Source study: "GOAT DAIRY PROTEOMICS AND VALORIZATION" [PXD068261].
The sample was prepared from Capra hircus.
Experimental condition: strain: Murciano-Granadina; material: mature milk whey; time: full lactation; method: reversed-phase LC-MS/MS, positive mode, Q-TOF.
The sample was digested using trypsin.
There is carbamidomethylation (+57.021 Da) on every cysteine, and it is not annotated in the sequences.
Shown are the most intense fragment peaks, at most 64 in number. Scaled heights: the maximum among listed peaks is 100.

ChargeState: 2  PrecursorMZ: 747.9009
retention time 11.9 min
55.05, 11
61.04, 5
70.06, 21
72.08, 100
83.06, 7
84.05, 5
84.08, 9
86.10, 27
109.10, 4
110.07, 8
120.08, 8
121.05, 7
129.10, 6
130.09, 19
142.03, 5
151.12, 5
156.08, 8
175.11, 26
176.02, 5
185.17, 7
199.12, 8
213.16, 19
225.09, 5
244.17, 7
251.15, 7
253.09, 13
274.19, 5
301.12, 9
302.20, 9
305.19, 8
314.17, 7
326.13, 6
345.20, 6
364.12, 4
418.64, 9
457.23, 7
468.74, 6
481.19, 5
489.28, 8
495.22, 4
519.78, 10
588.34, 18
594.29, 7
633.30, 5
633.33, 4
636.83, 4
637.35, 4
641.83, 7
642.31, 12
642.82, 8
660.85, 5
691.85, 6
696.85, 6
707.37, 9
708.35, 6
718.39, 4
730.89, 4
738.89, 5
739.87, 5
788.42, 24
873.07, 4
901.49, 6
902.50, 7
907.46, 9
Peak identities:
m/z 274.19: y2 +VR
m/z 588.34: y6
m/z 788.42: y8 +AE
m/z 519.78: y10(2+) +HI
m/z 641.83: y12(2+) +ED
m/z 213.16: b2 +LV
m/z 457.23: b4 +ED
m/z 594.29: b5 +H
m/z 707.37: b6 +I
m/z 907.46: b8 +AE
m/z 660.85: b13(2+)
m/z 633.30: y12-NH3(2+)
m/z 185.17: a2
m/z 738.89: prec-H2O(2+)
m/z 251.15: int. HI
m/z 314.17: int. IAE
m/z 495.22: int. EDHI
m/z 72.08: V immonium
m/z 86.10: L/I immonium
m/z 110.07: H immonium
Interpretation: LVEDHIAEGSVAVR
Assignment confidence: firm
PTMs: none; Calculated mass: 1493.7838 Da; Error: +2.3 ppm; Cleavages seen: 7 of 13; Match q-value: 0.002; Precursor neutral mass: 1493.787 Da; Peptide ends: one end was not made by the enzyme; Residues the ladder does not order: L1-V2, E3-D4, A7-E8, G9-A12